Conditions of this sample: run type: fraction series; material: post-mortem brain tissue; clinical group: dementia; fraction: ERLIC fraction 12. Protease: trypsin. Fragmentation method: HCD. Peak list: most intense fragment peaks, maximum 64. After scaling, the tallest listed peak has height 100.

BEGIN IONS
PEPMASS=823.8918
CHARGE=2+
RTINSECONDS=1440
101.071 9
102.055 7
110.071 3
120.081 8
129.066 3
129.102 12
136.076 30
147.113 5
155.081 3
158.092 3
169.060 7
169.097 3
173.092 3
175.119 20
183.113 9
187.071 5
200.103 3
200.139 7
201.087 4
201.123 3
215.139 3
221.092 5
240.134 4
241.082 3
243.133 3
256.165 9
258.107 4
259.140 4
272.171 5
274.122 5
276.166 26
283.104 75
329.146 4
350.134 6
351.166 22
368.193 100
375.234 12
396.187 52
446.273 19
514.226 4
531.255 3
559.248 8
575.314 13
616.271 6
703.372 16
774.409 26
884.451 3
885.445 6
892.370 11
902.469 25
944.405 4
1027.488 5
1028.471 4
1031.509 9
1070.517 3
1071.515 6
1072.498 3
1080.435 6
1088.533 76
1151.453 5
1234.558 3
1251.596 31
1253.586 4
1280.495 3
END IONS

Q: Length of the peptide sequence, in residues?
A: Peptide length = 15 residues.

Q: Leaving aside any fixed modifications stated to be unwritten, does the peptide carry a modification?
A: Yes, the peptide carries cyclisation to pyroglutamate on the N-terminus.

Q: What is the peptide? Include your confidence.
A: [Gln->pyro-Glu]-QGNIYGEQAQEAVTR
Posterior probability: 99%

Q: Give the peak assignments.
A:
mz,ion
101.071,immonium Q
102.055,immonium E
136.076,immonium Y
158.092,y1-NH3
169.060,b2
173.092,EA-CO internal
175.119,y1
183.113,VT-H2O internal
187.071,GE internal
200.103,QA internal
201.087,EA internal
201.123,VT internal
221.092,YG internal
258.107,EQ internal
259.140,y2-NH3
276.166,y2
283.104,b3
329.146,EQA internal
350.134,YGE internal
368.193,a4
375.234,y3
396.187,b4
446.273,y4
531.255,a5
559.248,b5
575.314,y5
616.271,b6
703.372,y6
774.409,y7
884.451,y8-H2O
885.445,y8-NH3
902.469,y8
944.405,b9
1031.509,y9
1070.517,y10-H2O
1071.515,y10-NH3
1088.533,y10
1234.558,y11-NH3
1251.596,y11

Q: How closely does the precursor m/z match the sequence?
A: -0.3 ppm, based on a calculated m/z of 823.8921.

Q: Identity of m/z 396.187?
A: m/z 396.187, ion b4, the first 4 residues (QGNI), charge 1+.

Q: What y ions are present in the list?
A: y1, y2, y3, y4, y5, y6, y7, y8, y9, y10 and y11.